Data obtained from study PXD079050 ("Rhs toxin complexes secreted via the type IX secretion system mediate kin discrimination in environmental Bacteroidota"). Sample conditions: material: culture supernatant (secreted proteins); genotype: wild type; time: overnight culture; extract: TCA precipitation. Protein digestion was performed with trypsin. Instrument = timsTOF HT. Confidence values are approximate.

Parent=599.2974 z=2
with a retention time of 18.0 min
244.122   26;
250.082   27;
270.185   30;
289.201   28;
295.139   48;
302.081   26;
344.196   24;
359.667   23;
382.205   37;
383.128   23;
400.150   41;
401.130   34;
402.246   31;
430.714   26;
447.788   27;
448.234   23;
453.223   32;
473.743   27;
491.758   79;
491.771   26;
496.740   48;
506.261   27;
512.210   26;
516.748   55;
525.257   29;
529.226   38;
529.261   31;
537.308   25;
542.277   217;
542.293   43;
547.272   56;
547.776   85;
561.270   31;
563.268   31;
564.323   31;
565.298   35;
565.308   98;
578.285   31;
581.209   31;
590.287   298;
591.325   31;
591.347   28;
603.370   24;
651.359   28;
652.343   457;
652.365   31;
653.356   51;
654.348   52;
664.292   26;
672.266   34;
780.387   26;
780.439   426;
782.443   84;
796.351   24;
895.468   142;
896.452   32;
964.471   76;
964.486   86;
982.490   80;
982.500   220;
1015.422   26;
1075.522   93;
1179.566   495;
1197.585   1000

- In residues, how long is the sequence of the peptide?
  It has 10 residues.

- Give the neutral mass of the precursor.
  That works out to 1196.580 Da: (m/z − 1.00728) × 2.

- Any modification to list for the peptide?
  Nope.

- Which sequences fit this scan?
  * NTSDKSYNIR, probability 99%

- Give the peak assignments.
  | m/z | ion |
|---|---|
| 400.150 | b4-H2O |
| 401.130 | b4-NH3 |
| 402.246 | y3 |
| 448.234 | y7 2+ |
| 491.758 | y8 2+ |
| 529.226 | b5-NH3 |
| 542.277 | y9 2+ |
| 565.308 | y4 |
| 590.287 | prec-H2O 2+ |
| 652.343 | y5 |
| 780.439 | y6 |
| 796.351 | b7 |
| 895.468 | y7 |
| 964.486 | y8-H2O |
| 982.500 | y8 |
| 1197.585 | prec |

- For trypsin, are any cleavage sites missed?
  1, after K5.

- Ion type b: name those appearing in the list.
  b7.

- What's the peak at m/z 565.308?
  For m/z 565.308, the assignment is y4: the last 4 residues (YNIR), charge 1+.